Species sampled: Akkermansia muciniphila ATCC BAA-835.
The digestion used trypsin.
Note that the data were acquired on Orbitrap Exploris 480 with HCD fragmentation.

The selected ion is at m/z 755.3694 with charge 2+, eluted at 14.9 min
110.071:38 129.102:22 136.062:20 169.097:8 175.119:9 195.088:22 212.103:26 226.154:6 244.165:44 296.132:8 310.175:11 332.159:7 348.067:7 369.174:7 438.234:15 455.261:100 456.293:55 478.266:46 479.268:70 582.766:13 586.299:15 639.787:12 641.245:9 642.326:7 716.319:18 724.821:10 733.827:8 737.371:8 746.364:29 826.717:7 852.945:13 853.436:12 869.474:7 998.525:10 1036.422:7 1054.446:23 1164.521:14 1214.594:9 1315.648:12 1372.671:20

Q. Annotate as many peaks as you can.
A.
y1 +R 175.119
y4 +PIA 456.293
y8 869.474
y9 +E 998.525
y11 +SE 1214.594
y12 +T 1315.648
y13 +G 1372.671
b2 +HG 195.088
b3 +T 296.132
b6 +SEE 641.245
b10 1054.446
b10-H2O 1036.422
prec-H2O^2 746.364
H immonium 110.071

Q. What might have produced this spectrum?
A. HGTSEEIANDPIAR - confident, 99%

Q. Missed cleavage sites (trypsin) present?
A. It has none.

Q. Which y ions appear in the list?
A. y1, y4, y8, y9, y11, y12 and y13.

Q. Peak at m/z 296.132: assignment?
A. m/z 296.132 is assigned as b3, that is, the first 3 residues (HGT), charge 1+.